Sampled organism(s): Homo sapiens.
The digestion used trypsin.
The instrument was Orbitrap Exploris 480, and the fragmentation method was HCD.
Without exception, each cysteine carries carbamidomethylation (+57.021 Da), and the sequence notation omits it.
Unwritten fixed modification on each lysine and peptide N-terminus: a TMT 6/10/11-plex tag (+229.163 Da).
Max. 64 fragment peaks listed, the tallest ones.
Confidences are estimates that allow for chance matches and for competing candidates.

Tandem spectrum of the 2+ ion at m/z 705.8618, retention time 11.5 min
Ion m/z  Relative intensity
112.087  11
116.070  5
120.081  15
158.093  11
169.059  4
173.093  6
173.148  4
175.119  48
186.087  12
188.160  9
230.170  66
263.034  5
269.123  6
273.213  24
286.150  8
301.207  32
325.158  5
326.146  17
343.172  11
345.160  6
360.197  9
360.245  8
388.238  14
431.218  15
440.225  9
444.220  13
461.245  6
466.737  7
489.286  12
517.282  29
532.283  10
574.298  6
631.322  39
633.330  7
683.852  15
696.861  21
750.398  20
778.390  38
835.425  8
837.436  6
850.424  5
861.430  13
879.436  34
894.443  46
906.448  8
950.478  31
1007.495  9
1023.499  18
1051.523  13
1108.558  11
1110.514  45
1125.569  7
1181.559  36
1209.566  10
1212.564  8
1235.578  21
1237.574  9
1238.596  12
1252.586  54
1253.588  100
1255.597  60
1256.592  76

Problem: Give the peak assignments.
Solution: 230.170 is tag ion, 175.119 is y1, 894.443 is y9, 1110.514 is y11, 631.322 is b5, 778.390 is b6, 879.436 is b7, 301.207 is b1, 950.478 is b8, 517.282 is b3, 273.213 is a1, 696.861 is precursor-H2O^2, 750.398 is a6, 120.081 is F immonium, 388.238 is b2, 444.220 is y4-NH3, 861.430 is b7-H2O, 1051.523 is b9, 186.087 is internal-GQ, 489.286 is a3, 112.087 is R-NH3 immonium, 343.172 is y3-NH3, 158.093 is y1-NH3, 1108.558 is b10, 532.283 is y5, 360.197 is y3, 286.150 is y2-NH3, 360.245 is a2, 633.330 is y6, 574.298 is b4, 173.093 is internal-TA, 461.245 is y4

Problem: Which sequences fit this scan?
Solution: ASEGGFTATGQR
Probability correct: 0.99

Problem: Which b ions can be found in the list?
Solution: b1, b2, b3, b4, b5, b6, b7, b8, b9 and b10.

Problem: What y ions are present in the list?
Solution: y1, y3, y4, y5, y6, y9 and y11.